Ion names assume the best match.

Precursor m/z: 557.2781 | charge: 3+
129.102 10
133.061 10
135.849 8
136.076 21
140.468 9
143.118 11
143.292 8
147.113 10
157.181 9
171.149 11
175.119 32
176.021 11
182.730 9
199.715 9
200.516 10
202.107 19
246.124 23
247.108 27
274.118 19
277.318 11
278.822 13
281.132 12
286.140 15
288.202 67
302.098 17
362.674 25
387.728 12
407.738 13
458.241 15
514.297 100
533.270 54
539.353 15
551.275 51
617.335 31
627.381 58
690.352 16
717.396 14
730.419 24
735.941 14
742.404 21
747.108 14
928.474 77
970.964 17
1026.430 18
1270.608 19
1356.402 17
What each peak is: 175.119 = y1 +R, 288.202 = y2 +I, 514.297 = y4 +PE, 627.381 = y5 +L, 742.404 = y6 +D, 928.474 = y8 +GE, 533.270 = y9²⁺ +H, 274.118 = b2-H2O, 458.241 = b4-H2O, 362.674 = b6-H2O²⁺, 551.275 = p-H2O³⁺, 302.098 = int. GED, 136.076 = Y immonium
Peptide call: QYIAEHGEDLPEIR
Confidence in the match: 99%
Explained intensity: 54%; Cleavages seen: 7 of 13; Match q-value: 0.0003; Organism: Candidatus Thiodictyon; Observed mass: 1668.812 Da; Residues whose order the peaks leave open: Q1-E5, G7-E8, P11-E12

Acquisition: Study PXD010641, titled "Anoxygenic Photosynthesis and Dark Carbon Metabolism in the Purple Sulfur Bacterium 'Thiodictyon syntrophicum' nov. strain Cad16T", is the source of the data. Species: Candidatus Thiodictyon syntrophicum str. Cad16. Recorded for this sample: strain: Cad16T; genome: GCA_002813775.1; material: cells from in situ dialysis bag culture; medium: autotrophic Pfennig's medium II; setting: Lake Cadagno chemocline, in situ. Digestion: trypsin. Note that the data were acquired on Q Exactive with HCD fragmentation.